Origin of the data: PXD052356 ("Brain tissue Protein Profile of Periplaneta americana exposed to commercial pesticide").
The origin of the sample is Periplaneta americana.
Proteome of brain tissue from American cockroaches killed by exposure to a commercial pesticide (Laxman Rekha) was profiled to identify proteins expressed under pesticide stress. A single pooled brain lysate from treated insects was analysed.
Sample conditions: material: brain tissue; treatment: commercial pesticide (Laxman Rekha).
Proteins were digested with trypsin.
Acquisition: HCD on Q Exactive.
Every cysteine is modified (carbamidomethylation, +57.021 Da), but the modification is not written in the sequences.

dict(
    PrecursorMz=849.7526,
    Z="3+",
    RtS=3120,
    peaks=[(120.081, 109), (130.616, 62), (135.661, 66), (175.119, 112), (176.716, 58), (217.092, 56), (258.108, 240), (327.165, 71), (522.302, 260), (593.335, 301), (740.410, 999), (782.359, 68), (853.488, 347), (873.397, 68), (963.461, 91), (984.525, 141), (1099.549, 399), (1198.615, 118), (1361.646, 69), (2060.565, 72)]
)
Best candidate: DKSDLTFGVEQEVDMIFASFIR, highly likely
Molecular formula: C114H175N27O37S; Calculated mass: 2546.2363 Da; Explained intensity: 86%; Backbone bonds with an ion: 9 of 21; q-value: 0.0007; From protein: Pyruvate kinase (ANN_01677, A0ABQ8TX45); Protein positions: 287-308; Organism: Periplaneta americana; Order not fixed by the main ion series: D1-V9, E10-E12, S19-I21
Fragment annotation:
740.41  y6
1099.55  y9
853.49  y7
593.34  y5
522.30  y4
258.11  internal-EQ
984.53  y8
1198.62  y10
175.12  y1
120.08  imm. F
963.46  b9
782.36  b14^2